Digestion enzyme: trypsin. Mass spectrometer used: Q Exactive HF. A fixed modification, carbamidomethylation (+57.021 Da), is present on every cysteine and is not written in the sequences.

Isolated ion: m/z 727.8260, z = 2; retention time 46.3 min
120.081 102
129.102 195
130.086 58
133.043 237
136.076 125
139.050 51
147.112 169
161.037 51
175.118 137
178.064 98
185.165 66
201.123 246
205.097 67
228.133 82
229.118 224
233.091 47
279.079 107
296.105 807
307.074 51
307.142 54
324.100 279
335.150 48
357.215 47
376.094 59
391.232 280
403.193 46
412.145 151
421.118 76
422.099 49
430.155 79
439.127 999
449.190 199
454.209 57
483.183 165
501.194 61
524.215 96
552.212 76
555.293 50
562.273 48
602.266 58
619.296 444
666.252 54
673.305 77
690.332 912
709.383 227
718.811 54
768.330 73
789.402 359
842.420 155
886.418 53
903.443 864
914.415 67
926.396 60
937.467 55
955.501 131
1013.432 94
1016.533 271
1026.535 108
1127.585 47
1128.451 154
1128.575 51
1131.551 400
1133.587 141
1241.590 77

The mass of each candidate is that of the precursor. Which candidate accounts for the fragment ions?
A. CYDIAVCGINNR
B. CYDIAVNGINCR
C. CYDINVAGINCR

C
Tally of matched b and y ions: 7 for A, 11 for B and 14 for C.

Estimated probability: 90%
Annotated peaks:
a1+: 133.04
imm(Y): 136.08
y1+: 175.12
internal DI-CO: 201.12
internal IN: 228.13
internal DI: 229.12
a2+: 296.11
b2+: 324.10
y2+: 335.15
b3-H2O+: 421.12
b3+: 439.13
y3+: 449.19
a4+: 524.22
b4+: 552.21
y4+: 562.27
y5-NH3+: 602.27
y5+: 619.30
b5+: 666.25
y6-NH3+: 673.31
y6+: 690.33
y7+: 789.40
y8-NH3+: 886.42
y8+: 903.44
y9+: 1016.53
y10+: 1131.55